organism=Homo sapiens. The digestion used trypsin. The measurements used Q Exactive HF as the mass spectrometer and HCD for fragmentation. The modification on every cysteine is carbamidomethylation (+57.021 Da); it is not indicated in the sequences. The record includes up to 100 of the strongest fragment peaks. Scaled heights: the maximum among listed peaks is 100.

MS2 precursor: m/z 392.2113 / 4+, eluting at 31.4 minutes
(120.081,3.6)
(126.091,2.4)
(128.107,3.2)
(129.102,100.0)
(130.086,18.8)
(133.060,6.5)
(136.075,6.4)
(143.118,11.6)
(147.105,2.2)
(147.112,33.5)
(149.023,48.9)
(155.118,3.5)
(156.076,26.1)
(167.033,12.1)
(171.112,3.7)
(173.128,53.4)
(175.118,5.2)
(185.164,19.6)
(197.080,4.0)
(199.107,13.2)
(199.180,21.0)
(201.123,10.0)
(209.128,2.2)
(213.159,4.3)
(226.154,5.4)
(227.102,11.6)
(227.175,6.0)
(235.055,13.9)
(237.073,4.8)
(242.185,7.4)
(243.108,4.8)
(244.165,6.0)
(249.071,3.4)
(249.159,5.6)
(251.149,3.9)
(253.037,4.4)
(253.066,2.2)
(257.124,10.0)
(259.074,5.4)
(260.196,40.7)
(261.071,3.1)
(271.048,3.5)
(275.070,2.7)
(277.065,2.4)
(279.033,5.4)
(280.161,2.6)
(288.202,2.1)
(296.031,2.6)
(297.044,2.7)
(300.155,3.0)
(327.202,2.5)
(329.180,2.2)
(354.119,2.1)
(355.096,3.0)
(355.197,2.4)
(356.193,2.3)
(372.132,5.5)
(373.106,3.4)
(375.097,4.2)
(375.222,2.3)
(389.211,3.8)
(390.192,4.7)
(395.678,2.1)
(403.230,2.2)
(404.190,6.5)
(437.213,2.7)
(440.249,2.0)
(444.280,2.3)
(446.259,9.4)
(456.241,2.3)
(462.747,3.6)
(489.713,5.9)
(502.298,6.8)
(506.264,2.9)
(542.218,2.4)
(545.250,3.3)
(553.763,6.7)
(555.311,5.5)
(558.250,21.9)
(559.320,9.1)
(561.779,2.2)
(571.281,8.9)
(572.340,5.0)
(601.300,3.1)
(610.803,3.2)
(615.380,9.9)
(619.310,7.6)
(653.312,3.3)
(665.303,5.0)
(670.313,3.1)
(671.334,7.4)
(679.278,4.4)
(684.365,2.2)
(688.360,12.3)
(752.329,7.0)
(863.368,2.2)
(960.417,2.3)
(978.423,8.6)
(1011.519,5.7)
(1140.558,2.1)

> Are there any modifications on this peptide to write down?
The answer is no.

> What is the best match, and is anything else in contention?
SLKPESGGNHIADLK [very strong]

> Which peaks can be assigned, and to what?
129.102: y1-H2O
130.086: y1-NH3
147.112: y1
173.128: a2
201.123: b2
242.185: y2-H2O
260.196: y2
300.155: IAD internal
355.197: KPE internal
375.222: y3
437.213: HIAD internal
446.259: y4
462.747: y9(2+)
506.264: y10(2+)
542.218: PESGGN internal
555.311: b5
561.779: y11-H2O(2+)
619.310: y12(2+)
1011.519: y10
1140.558: y11

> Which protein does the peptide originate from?
Tyrosine-protein kinase JAK1 (JAK1, P23458), residues 909 to 923.

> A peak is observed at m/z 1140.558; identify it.
m/z 1140.558: y11, the last 11 residues (ESGGNHIADLK), charge 1+.

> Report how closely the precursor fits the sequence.
Taking 392.2125 as the calculated m/z, the error equals -3.1 ppm.